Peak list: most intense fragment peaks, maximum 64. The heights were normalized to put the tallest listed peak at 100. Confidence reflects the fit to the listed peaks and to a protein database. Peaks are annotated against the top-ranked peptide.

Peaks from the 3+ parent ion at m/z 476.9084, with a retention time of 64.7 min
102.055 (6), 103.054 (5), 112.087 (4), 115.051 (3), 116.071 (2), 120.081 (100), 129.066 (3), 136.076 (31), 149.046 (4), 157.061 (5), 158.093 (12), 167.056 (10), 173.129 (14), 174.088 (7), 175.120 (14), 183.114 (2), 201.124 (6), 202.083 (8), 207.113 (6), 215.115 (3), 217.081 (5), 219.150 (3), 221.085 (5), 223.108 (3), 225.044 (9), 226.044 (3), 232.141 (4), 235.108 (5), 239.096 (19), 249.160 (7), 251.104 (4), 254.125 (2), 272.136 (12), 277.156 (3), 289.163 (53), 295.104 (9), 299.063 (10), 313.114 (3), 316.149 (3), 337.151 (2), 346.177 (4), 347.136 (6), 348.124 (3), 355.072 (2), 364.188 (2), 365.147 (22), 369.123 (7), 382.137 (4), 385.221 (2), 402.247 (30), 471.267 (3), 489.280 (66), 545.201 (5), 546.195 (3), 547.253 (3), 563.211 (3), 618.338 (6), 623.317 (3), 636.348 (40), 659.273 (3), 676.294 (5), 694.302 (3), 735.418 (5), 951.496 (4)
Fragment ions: 102.055 is Imm-E; 112.087 is Imm-R-NH3; 115.051 is internal GG; 120.081 is Imm-F; 136.076 is Imm-Y; 158.093 is y1-NH3; 173.129 is internal LS-CO; 174.088 is a2; 175.120 is y1; 183.114 is internal LS-H2O; 201.124 is internal LS; 202.083 is b2; 207.113 is internal FS-CO; 215.115 is y2-NH3; 217.081 is internal SE; 223.108 is internal SY-CO; 232.141 is y2; 235.108 is internal FS; 249.160 is internal YL-CO; 251.104 is internal SY; 272.136 is y3-NH3; 277.156 is internal YL; 289.163 is y3; 316.149 is internal SEV; 337.151 is a3; 346.177 is internal SYL-H2O; 347.136 is b3-H2O; 348.124 is b3-NH3; 364.188 is internal SYL; 365.147 is b3; 385.221 is y4-NH3; 402.247 is y4; 471.267 is y5-H2O; 489.280 is y5; 547.253 is b5-H2O; 618.338 is y6-H2O; 636.348 is y6; 676.294 is b6-H2O; 694.302 is b6; 735.418 is y7; 951.496 is y9
Possible identities:
#1 NSYLSEVFSIGGR [0.99]
PTMs: none | Explained intensity: 81% | Bond coverage: 10 of 12 | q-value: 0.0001 | Protein match: MATH domain-containing protein (At3g20370, A0A384KW99) | Position in protein: 254-266

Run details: Apoplastic fluid or o-chlorophenol-extracted culture medium proteins (or gel pieces) reduced with TCEP, alkylated, Lys-C/trypsin digested, C18 desalted; flagellin digests extracted without trypsin. Nano-LC C18, Q Exactive DDA, HCD top10. Cleavage enzyme: trypsin. Instrument and fragmentation method: Q Exactive, HCD.